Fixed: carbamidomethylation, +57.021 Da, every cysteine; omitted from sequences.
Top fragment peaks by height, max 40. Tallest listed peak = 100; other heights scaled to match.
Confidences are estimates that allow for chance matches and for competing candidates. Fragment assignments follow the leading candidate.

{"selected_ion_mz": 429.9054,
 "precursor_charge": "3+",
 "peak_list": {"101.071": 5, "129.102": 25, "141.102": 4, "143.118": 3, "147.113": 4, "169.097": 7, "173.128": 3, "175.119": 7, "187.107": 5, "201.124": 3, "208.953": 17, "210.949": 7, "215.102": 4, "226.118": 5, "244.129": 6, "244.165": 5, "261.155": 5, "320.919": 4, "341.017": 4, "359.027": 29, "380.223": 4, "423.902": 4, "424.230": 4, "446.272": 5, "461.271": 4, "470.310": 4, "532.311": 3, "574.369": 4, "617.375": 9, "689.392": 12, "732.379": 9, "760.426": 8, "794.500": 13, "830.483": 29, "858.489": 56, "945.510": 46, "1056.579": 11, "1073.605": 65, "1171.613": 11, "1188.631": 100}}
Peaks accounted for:
ion	m/z
y1	175.119
a2	187.107
b2	215.102
internal DK	244.129
y6²⁺	380.223
precursor-H2O³⁺	423.902
precursor-NH3³⁺	424.230
y7	830.483
y8	945.510
y9-NH3	1056.579
y9	1073.605
y10-NH3	1171.613
y10	1188.631
ID: VDKDAVSRLER, 0.99
PTMs: none
Monoisotopic mass: 1286.6943 Da
Error: +0.1 ppm
Matched intensity: 53%
Backbone bonds with an ion: 6 of 10
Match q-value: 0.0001
Protein: Asparagine--tRNA ligase (asnS, P58694)
Position in protein: 292-302
Taxon: Escherichia coli
Precursor neutral mass: 1286.694 Da
Order taken from the database: V6-E10

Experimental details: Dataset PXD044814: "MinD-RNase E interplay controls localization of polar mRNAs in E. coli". The sample is from Escherichia coli. Sample conditions: strain: chi1488 (minicell-producing); material: minicells (cell poles); extract: anti-GFP pull-down of MS2-GFP-bound RNA, on-bead tryptic digest. Digest: trypsin. The instrument in this experiment was Q Exactive Plus. The peak lists were processed by MaxQuant, which moves fragments of known charge to their 1+ m/z.